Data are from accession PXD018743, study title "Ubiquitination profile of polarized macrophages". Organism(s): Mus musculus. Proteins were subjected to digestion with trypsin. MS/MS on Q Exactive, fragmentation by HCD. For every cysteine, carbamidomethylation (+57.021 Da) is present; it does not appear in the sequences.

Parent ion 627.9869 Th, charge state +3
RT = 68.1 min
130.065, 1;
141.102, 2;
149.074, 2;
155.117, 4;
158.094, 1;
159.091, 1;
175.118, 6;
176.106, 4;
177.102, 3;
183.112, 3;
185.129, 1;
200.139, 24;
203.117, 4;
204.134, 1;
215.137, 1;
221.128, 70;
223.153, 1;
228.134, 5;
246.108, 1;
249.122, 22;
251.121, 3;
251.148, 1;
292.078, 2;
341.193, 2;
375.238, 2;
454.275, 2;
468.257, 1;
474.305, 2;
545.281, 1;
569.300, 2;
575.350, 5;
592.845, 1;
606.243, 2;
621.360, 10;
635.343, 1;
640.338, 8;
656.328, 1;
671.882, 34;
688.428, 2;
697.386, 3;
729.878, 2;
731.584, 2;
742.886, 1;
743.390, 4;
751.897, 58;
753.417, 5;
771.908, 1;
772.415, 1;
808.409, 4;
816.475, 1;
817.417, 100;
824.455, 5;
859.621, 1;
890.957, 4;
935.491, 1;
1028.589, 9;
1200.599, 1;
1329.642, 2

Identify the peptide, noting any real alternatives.
TFMCTGRPGWLTVSLR
Estimated probability: 99%

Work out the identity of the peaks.
158.094 [y1-NH3], 159.091 [immonium W], 175.118 [y1], 215.137 [int. LT], 221.128 [a2], 249.122 [b2], 292.078 [int. MC], 375.238 [y3], 474.305 [y4], 545.281 [y14+++], 575.350 [y5], 592.845 [y10++], 621.360 [y11++], 671.882 [y12++], 688.428 [y6], 742.886 [y13-H2O++], 743.390 [y13-NH3++], 751.897 [y13++], 808.409 [y14-H2O++], 817.417 [y14++], 890.957 [y15++], 1028.589 [y9]